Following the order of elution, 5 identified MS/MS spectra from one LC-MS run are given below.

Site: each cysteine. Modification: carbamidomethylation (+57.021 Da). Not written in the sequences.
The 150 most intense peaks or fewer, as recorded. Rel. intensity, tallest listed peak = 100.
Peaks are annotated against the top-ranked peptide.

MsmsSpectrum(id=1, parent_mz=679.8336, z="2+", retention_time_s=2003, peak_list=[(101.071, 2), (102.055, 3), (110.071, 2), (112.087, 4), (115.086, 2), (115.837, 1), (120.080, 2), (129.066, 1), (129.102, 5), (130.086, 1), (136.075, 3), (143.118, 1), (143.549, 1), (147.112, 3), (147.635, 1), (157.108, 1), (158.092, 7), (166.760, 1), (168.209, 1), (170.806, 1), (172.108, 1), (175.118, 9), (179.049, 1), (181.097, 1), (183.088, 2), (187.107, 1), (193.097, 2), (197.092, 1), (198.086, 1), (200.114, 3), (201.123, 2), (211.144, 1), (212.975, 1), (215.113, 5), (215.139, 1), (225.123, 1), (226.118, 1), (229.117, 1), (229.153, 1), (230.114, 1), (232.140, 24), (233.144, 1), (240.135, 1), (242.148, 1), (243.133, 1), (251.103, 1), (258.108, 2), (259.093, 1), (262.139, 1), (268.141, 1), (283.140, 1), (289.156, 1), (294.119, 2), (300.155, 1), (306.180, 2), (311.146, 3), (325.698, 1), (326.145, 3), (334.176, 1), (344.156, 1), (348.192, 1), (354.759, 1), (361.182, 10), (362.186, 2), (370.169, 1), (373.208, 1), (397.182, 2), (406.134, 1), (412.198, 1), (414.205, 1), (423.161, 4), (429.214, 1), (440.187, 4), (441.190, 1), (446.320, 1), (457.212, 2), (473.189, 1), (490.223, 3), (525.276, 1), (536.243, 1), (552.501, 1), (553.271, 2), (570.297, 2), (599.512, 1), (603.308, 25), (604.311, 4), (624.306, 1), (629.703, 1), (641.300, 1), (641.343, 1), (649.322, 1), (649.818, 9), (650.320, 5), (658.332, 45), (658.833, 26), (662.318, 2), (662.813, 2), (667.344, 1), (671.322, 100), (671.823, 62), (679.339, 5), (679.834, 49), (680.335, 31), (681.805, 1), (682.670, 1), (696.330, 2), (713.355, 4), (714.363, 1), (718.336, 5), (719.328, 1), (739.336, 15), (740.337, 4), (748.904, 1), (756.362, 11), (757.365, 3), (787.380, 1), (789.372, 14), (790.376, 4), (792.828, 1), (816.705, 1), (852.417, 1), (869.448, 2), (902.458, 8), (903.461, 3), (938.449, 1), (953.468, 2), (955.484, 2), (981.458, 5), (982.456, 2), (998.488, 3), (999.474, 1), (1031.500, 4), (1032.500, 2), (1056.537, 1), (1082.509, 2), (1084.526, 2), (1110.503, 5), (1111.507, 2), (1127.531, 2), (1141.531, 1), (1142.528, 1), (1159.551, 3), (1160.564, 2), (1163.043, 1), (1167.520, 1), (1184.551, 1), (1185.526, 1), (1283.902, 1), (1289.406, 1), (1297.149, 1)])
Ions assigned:
Q immonium	101.071
E immonium	102.055
R-NH3 immonium	112.087
y1-H2O	157.108
y1-NH3	158.092
y1	175.118
b1	200.114
internal-DI-CO	201.123
y2-NH3	215.113
internal-EI-CO	215.139
internal-EI-H2O	225.123
internal-DI	229.117
internal-QE-CO	230.114
y2	232.140
y2+i	233.144
internal-EI	243.133
internal-QE	258.108
internal-EE	259.093
internal-IAD	300.155
b2-NH3	311.146
y3-NH3	344.156
y3	361.182
y3+i	362.186
b6-NH3²⁺	370.169
b3-NH3	440.187
b3-NH3+i	441.190
b3	457.212
y4	490.223
b4-NH3	553.271
b4	570.297
y5	603.308
y5+i	604.311
b5-NH3	624.306
prec-NH3²⁺	671.322
prec-NH3²⁺+i	671.823
prec²⁺	679.834
prec²⁺+i	680.335
y6	718.336
b6-NH3	739.336
b6-NH3+i	740.337
b6	756.362
b6+i	757.365
y7	789.372
y7+i	790.376
b7-NH3	852.417
b7	869.448
y8	902.458
y8+i	903.461
b8-NH3	981.458
b8-NH3+i	982.456
b8	998.488
y9	1031.500
y9+i	1032.500
b9-NH3	1110.503
b9-NH3+i	1111.507
b9	1127.531
y10-NH3	1142.528
y10	1159.551
y10+i	1160.564
b10-NH3	1167.520
b10	1184.551
Sequence: [Carbamyl]-RQEIADIEEGR
Confidence in the match: confident, 99%
Bond coverage: 10 of 10
From protein: Glycine dehydrogenase (decarboxylating), mitochondrial (GLDC, P23378)
Organism: Homo sapiens

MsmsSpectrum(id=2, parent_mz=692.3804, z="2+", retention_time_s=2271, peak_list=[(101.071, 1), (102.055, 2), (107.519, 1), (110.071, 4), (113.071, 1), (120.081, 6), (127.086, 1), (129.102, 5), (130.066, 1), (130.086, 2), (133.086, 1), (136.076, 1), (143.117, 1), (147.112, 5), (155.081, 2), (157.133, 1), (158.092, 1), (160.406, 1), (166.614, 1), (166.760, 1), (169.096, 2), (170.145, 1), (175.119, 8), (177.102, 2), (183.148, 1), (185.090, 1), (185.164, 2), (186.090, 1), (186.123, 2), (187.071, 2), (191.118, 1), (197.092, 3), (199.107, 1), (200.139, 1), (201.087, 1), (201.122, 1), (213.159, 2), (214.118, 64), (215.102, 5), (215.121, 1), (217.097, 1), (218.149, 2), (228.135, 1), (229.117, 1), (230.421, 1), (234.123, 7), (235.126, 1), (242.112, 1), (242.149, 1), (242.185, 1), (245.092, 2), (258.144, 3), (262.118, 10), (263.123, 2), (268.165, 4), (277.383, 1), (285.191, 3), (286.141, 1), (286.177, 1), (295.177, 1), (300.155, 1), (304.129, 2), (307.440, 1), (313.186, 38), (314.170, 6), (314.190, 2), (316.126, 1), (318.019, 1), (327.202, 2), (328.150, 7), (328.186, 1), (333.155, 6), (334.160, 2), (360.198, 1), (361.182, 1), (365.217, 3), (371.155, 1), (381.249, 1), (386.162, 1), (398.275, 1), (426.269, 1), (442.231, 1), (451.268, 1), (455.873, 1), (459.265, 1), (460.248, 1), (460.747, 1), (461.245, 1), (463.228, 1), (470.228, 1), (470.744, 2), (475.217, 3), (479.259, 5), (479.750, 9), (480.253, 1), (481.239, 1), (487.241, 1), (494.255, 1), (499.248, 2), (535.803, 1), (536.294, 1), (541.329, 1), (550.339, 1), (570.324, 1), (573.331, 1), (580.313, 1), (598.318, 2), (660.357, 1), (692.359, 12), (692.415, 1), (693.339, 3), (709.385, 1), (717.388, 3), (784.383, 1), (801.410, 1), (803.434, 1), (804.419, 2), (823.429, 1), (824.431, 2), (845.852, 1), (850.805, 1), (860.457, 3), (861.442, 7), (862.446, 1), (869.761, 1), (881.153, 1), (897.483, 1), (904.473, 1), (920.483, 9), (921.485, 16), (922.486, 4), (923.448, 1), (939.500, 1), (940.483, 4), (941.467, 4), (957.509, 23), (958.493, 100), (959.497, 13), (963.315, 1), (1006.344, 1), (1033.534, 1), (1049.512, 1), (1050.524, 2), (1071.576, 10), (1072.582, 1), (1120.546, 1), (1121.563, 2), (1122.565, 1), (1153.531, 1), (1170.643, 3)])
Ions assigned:
internal-PG-CO	127.086
internal-PG	155.081
y1-NH3	158.092
y1	175.119
internal-VL-CO	185.164
a2	186.123
internal-GQ[Deamidated]	187.071
b2-NH3	197.092
internal-SL	201.122
internal-VL	213.159
b2	214.118
b2+i	215.121
internal-PGS	242.112
internal-GSL	258.144
internal-LPG	268.165
a3	285.191
internal-VGQ[Deamidated]	286.141
b3-H2O	295.177
b3	313.186
b3+i	314.190
internal-NVL	327.202
y3	361.182
a4	398.275
b4	426.269
y4	460.248
y10-H2O²⁺	470.744
y10²⁺	479.750
y10²⁺+i	480.253
internal-PGSGSL	499.248
y11²⁺	536.294
y5	573.331
y7	717.388
y8	804.419
y9	861.442
y9+i	862.446
y10-H2O	940.483
y10-NH3	941.467
y10	958.493
y10+i	959.497
y11	1071.576
y11+i	1072.582
y12	1170.643
Sequence: VNVLPGSGSLVGQ[Deamidated]R
Confidence in the match: confident, 99%
Bond coverage: 10 of 13
From protein: Cytosolic 10-formyltetrahydrofolate dehydrogenase (ALDH1L1, O75891)
Organism: Homo sapiens

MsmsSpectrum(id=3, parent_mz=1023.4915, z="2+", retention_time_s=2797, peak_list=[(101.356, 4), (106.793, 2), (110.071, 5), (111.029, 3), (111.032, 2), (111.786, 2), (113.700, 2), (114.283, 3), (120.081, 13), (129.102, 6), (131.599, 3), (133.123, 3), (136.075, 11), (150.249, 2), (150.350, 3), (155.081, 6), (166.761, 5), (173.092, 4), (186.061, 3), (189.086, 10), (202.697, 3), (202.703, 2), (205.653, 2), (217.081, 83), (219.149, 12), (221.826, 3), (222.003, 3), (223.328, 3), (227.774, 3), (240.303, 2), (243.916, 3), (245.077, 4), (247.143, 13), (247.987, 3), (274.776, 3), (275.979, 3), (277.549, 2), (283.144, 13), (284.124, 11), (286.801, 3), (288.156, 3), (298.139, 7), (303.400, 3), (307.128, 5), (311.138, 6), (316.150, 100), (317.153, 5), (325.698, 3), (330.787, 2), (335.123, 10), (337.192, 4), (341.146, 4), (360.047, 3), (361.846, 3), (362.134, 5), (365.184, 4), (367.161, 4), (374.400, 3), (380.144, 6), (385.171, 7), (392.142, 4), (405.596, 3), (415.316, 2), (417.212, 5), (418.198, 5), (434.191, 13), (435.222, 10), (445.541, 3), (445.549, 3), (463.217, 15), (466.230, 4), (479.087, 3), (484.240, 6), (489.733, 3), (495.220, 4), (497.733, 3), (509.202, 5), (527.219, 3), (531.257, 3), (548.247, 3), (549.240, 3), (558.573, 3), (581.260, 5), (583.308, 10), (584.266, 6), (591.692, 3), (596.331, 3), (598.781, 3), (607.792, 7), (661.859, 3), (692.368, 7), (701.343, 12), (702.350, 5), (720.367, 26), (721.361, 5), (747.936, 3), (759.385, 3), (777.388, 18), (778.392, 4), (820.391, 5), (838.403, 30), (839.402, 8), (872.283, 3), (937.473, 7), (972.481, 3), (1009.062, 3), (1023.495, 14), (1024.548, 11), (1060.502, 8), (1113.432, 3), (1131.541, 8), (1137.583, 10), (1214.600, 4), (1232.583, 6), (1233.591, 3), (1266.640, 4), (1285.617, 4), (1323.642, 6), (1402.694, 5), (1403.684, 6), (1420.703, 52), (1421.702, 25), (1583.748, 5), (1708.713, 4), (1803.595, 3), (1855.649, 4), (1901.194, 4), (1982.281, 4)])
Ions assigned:
H immonium	110.071
F immonium	120.081
Y immonium	136.075
internal-PG	155.081
internal-AT	173.092
a2	189.086
b2	217.081
internal-VF-CO	219.149
internal-VF	247.143
internal-FY-CO	283.144
internal-PGE	284.124
a3	288.156
b3-H2O	298.139
internal-FY	311.138
b3	316.150
b3+i	317.153
internal-GPGE	341.146
internal-PGET	385.171
a4	435.222
b4	463.217
internal-PGETV	484.240
internal-PGETVV	583.308
y8	701.343
y8+i	702.350
y9-H2O	820.391
y9	838.403
y9+i	839.402
y10	937.473
prec²⁺	1023.495
y12	1137.583
y13	1266.640
y14	1323.642
y15-H2O	1402.694
y15	1420.703
y15+i	1421.702
y16	1583.748
Sequence: SEVFYPGETVVHGPGEATAV
Confidence in the match: confident, 99%
Bond coverage: 10 of 19
From protein: Sigma non-opioid intracellular receptor 1 (SIGMAR1, Q99720)
Organism: Homo sapiens

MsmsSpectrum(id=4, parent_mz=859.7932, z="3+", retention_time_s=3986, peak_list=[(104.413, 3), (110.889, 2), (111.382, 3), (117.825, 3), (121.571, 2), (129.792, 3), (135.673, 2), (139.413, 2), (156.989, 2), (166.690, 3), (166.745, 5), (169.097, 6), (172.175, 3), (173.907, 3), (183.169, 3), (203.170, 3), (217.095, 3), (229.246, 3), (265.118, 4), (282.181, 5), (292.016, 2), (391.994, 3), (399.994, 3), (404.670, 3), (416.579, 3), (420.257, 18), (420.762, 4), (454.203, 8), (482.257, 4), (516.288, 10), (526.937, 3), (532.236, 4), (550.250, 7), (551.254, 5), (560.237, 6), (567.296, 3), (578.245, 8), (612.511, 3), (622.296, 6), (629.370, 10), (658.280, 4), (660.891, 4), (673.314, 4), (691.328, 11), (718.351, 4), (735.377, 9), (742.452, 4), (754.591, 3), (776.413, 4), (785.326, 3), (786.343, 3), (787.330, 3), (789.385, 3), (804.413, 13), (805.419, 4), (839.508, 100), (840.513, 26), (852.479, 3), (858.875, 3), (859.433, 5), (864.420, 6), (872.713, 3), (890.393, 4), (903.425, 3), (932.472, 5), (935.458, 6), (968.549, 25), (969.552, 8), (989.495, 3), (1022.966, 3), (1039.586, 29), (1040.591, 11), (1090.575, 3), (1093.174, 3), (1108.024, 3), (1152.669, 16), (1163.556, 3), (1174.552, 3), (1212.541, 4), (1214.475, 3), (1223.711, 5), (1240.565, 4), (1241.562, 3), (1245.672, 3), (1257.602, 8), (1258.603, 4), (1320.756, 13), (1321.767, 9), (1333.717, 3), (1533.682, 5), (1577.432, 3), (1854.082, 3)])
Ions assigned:
internal-PA	169.097
a2	265.118
internal-PAL	282.181
y7²⁺	420.257
y7²⁺+i	420.762
internal-PALAE	482.257
y4	516.288
a5	550.250
a5+i	551.254
b5-H2O	560.237
b5	578.245
y5	629.370
y12²⁺	660.891
b6-H2O	673.314
b6	691.328
y6	742.452
a7	776.413
b7	804.413
b7+i	805.419
y7	839.508
y7+i	840.513
b9	932.472
y8	968.549
y8+i	969.552
b10	989.495
y9	1039.586
y9+i	1040.591
y10	1152.669
y11	1223.711
b13	1257.602
b13+i	1258.603
y12	1320.756
y12+i	1321.767
Sequence: EYDGILIAGGPGNPALAEPLIQNVR
Confidence in the match: confident, 99%
Bond coverage: 14 of 24
From protein: Carbamoyl-phosphate synthase [ammonia], mitochondrial (CPS1, P31327)
Organism: Homo sapiens

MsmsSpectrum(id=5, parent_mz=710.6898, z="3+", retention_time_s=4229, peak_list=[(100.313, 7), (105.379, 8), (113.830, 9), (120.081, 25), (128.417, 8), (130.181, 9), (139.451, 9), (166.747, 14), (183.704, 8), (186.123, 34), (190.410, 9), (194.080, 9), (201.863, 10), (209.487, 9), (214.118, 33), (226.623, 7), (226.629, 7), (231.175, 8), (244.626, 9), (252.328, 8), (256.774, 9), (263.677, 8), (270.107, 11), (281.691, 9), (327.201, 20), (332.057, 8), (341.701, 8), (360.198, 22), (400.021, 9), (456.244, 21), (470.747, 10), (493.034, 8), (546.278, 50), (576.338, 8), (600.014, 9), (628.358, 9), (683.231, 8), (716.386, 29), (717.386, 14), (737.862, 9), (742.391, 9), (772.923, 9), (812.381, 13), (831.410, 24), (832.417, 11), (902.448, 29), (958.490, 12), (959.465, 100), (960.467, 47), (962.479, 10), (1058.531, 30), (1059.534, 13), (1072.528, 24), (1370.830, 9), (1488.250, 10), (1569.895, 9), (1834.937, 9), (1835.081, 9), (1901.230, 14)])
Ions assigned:
F immonium	120.081
a2	186.123
b2	214.118
internal-PGD	270.107
b3	327.201
y3	360.198
b4	456.244
y4	546.278
y6	716.386
y6+i	717.386
b8	812.381
y7	831.410
y7+i	832.417
y8	902.448
y10	1058.531
y10+i	1059.534
b10	1072.528
Sequence: NVLEPGDSFLVGAN[Deamidated]GIWGQR
Confidence in the match: confident, 99%
Bond coverage: 10 of 19
From protein: Alanine--glyoxylate aminotransferase (AGXT, P21549)
Organism: Homo sapiens

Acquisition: Species of origin: Homo sapiens. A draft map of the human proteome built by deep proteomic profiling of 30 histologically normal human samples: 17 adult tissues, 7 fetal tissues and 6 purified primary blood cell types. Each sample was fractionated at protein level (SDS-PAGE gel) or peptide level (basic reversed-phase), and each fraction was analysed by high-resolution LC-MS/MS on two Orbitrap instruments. Recorded for this sample: clinical group: histologically normal; time: adult; material: liver; extract: basic reversed-phase peptide fractionation; method: basic reversed-phase fractionation, LTQ Orbitrap Velos; fraction: 17. Fragmentation technique: HCD.